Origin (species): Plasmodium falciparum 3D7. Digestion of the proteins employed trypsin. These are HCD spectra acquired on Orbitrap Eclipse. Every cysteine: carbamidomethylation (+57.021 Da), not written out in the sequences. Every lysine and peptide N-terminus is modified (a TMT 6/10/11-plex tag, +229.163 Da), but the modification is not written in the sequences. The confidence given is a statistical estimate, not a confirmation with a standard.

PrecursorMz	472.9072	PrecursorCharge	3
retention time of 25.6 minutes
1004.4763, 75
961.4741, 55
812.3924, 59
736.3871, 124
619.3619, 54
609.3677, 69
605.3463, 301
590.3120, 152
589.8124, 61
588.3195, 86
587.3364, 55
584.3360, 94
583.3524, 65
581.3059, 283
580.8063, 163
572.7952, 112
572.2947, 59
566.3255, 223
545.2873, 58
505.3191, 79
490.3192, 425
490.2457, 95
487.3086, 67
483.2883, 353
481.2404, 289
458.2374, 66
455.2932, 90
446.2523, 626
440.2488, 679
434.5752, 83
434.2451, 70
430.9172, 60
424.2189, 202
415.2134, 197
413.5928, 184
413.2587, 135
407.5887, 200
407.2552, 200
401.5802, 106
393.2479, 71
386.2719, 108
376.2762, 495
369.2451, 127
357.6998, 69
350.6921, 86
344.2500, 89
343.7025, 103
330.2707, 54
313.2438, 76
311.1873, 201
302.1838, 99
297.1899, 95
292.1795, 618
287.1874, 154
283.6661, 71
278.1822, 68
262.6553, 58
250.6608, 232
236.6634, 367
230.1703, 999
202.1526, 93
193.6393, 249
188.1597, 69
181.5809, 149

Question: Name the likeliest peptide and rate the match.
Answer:
  RNMS[Phospho]NEK (prob. 98%)

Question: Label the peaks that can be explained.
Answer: y1 = 376.2762, y2 = 505.3191, y3 = 619.3619, b1 = 386.2719, b1++ = 193.6393, b2++ = 250.6608, y2-H2O = 487.3086, b2-NH3 = 483.2883, b4-H3PO4++ = 350.6921, prec-H3PO4+++ = 440.2488, intact tag = 230.1703

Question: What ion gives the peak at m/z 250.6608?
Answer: Peak m/z 250.6608 -> b2++: the first 2 residues (RN), charge 2+.

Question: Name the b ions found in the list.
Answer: b1 and b2.

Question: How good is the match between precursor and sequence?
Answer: Referenced to the computed m/z of 472.9072, the error is 0.0 ppm.

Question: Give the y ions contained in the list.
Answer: y1, y2 and y3.